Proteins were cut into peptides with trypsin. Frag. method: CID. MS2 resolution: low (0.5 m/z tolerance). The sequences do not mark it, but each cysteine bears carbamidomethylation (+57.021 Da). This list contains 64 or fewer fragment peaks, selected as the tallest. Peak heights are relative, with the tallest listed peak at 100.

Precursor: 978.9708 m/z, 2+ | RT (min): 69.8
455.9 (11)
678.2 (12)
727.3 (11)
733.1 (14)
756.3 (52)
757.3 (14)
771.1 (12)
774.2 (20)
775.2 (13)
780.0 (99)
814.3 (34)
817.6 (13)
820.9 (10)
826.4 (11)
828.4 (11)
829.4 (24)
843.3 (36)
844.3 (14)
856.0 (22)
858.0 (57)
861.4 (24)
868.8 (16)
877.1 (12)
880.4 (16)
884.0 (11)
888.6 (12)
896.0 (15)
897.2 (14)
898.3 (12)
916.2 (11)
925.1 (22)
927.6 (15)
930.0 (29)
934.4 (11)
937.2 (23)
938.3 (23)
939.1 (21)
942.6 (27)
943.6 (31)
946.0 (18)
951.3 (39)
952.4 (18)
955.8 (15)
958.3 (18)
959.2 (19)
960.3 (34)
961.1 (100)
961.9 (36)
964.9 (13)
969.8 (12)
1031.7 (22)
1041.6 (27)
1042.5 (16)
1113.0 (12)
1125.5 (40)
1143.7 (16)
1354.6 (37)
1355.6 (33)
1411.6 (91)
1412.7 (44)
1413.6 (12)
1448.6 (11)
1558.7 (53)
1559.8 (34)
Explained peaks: 727.3 = y(7); 814.3 = y(8) +S; 1041.6 = y(10) +NI; 1354.6 = y(13) +PSE; 1411.6 = y(14) +G; 1558.7 = y(15) +F; 780.0 = y(15)++; 829.4 = y(16)++ +V; 858.0 = y(17)++ +G; 1143.7 = b(11); 1448.6 = b(14) +SSM; 1125.5 = b(11)-H2O; 969.8 = parent-H2O++; 1042.5 = y(10) M+1; 1355.6 = y(13) M+1; 1412.7 = y(14) M+1; 1559.8 = y(15) M+1
First choice: EIGVFGPSENISSMSFAGK
Match probability: 99%
Calculated mass: 1955.9299 Da
Precursor mass error: -1.4 ppm
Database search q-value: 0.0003
Precursor neutral mass: 1955.927 Da